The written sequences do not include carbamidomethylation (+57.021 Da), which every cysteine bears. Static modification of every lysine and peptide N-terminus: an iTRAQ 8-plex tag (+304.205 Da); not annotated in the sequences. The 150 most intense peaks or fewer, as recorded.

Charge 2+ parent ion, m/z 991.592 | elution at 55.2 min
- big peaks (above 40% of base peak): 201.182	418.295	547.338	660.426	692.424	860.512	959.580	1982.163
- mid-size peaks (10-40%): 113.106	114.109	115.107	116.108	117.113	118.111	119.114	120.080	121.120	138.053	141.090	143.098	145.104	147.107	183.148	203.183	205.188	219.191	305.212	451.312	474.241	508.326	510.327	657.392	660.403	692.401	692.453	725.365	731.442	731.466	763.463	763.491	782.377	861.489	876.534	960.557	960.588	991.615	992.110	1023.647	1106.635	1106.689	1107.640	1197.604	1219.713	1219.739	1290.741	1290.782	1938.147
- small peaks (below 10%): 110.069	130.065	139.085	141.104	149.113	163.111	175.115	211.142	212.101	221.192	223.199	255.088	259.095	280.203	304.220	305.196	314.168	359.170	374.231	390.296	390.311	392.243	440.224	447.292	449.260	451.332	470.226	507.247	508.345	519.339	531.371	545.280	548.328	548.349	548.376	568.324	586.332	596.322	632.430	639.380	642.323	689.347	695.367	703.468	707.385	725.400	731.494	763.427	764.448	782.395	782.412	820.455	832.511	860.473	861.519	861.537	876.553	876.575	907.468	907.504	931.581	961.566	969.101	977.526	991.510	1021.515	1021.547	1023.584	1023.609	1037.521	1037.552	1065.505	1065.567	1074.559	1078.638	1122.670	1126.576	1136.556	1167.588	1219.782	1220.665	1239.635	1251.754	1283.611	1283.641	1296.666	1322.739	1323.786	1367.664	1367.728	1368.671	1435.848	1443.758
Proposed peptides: {"LELAEVFLAPSGK": 0.99}
Modifications: only the fixed ones | Chemical formula: C78[13C]14H152N20[15N]2O25 | Matched intensity: 49% | Backbone bonds with an ion: 11 of 12 | Precursor neutral mass: 1981.169 Da | Order not shown by the fragments: P10-S11
What each peak is: tag reporter 113.106; tag reporter 114.109; tag reporter 115.107; tag reporter 116.108; tag reporter 117.113; tag reporter 118.111; tag reporter 119.114; tag reporter 121.120; cleaved tag 305.212; internal-ELA 314.168; a1 390.296; b1 418.295; y1 451.312; y2 508.345; a2 519.339; b2 547.338; a3 632.430; b3 660.426; y4 692.424; a4 703.468; b4 731.466; y5 763.463; a5 832.511; b5 860.512; b5 iso1 861.519; y6 876.553; a6 931.581; b6 959.580; b6 iso1 960.588; y7 1023.609; a7 1078.638; b7 1106.635; b7 iso1 1107.640; y8 1122.670; b8 1219.713; b9 1290.741; y10 1322.739; y11 1435.848; precursor 1982.163

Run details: Sample from Arachis hypogaea. Conditions of this sample: run type: fraction series; material: shell; extract: high-pH reversed-phase peptide fraction; itraq channels: mixed treatment conditions. Digestion enzyme: trypsin. Spectra from TripleTOF 5600.